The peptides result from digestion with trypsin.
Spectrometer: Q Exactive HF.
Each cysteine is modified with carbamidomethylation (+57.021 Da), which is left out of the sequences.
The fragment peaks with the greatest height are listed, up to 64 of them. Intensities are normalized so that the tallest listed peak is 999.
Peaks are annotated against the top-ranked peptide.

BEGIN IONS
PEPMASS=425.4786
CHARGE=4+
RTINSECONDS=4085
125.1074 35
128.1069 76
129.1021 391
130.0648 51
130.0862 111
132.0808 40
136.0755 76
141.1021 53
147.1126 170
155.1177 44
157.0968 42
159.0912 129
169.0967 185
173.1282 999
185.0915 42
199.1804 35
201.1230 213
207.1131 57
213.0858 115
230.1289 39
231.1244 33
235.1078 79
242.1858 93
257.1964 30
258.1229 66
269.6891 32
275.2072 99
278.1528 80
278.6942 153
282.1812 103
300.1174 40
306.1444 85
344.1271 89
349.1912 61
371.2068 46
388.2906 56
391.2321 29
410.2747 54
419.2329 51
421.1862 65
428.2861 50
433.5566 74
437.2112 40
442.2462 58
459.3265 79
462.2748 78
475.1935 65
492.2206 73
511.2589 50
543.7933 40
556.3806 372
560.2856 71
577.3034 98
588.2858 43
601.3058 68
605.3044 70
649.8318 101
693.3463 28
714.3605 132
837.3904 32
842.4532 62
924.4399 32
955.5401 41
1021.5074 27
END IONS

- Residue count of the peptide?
  15 residues long.

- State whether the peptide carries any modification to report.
  No, there is none to report.

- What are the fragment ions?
  173.1282	a2
129.1021	y1-18
201.1230	b2
147.1126	y1
714.3605	y6
213.0858	internal PD
130.0862	y1-17
649.8318	y11^2
577.3034	y5
242.1858	internal LK
344.1271	internal PDM
278.1528	y2
462.2748	y4
433.5566	y11^3
601.3058	y10^2
842.4532	y7
349.1912	y3
157.0968	internal SP-28
185.0915	internal SP
955.5401	y8
437.2112	internal HDIA
300.1174	internal SPD
543.7933	y9^2
693.3463	y12^2

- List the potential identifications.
  SLLSPDMLKHDIAMK
Confidence: 99%

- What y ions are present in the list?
  y1, y2, y3, y4, y5, y6, y7, y8, y9, y10, y11 and y12.